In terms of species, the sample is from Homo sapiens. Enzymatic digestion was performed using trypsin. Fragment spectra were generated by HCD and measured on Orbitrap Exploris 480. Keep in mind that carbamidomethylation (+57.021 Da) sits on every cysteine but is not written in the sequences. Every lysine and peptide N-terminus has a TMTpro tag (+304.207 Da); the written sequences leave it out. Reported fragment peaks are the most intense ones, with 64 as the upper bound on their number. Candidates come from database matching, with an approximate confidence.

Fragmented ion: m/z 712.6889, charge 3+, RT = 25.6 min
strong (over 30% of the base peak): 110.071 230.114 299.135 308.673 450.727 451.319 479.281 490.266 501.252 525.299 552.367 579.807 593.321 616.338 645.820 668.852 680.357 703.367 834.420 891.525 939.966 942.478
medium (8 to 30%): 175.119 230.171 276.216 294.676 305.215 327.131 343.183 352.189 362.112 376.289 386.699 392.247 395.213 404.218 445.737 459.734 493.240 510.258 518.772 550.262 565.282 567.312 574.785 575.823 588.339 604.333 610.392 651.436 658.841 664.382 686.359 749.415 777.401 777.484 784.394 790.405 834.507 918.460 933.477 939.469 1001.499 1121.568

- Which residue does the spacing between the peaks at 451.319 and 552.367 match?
  A residue mass of 101.048, that of threonine (T), matches the observed gap of 101.048.

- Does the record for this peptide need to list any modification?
  Yes, the peptide carries phosphorylation on S12.

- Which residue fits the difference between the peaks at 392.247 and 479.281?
  The peaks are 87.034 apart, matching serine (S) with residue mass 87.032.

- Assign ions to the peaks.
  451.319 y1 +K
552.367 y2 +T
651.436 y3 +V
392.247 b1 +S
479.281 b2 +S
616.338 b3 +H
308.673 b3 2+
703.367 b4 +S
352.189 b4 2+
790.405 b5 +S
918.460 b6 +Q
459.734 b6 2+
510.258 b7 2+ +T
777.484 y5-H3PO4
834.507 y6-H3PO4
891.525 y7-H3PO4
343.183 b4-H2O 2+
386.699 b5-H2O 2+
450.727 b6-H2O 2+
1001.499 b7-H2O
501.252 b7-H2O 2+
565.282 b8-H2O 2+
588.339 a3
110.071 Imm-H
305.215 tag ion

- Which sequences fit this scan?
  SSHSSQTQGGGS[Phospho]VTK
Confidence: confident
Lower-ranked matches: none found